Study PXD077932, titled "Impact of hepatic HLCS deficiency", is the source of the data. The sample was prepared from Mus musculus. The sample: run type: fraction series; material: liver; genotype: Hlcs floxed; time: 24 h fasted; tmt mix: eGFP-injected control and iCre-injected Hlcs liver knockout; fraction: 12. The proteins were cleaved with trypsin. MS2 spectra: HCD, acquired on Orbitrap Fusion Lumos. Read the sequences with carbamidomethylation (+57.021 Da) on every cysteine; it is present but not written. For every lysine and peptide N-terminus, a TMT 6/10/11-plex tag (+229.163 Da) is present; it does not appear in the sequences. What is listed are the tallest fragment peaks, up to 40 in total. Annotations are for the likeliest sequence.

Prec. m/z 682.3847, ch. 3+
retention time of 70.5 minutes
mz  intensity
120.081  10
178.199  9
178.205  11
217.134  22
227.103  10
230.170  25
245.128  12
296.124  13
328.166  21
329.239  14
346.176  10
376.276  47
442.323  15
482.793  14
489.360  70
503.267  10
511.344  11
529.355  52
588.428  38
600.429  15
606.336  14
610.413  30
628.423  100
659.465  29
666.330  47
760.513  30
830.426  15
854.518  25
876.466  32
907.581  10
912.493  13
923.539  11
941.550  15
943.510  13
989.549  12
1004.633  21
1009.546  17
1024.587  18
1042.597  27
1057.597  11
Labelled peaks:
120.081,imm(F)
230.170,intact tag
503.267,b3
606.336,y6
666.330,b4
830.426,y8
876.466,b6
943.510,y9
989.549,b7
Ranked matches:
1. ESGYPLIILSHGLGGFR [high, 90%]
Monoisotopic mass: 2044.1309 Da
Mass error: +0.7 ppm
Bond coverage: 7 of 16
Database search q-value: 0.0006
Source protein: Platelet-activating factor acetylhydrolase 2, cytoplasmic (Pafah2, Q8VDG7)
Position in protein: 97-113
Organism: Mus musculus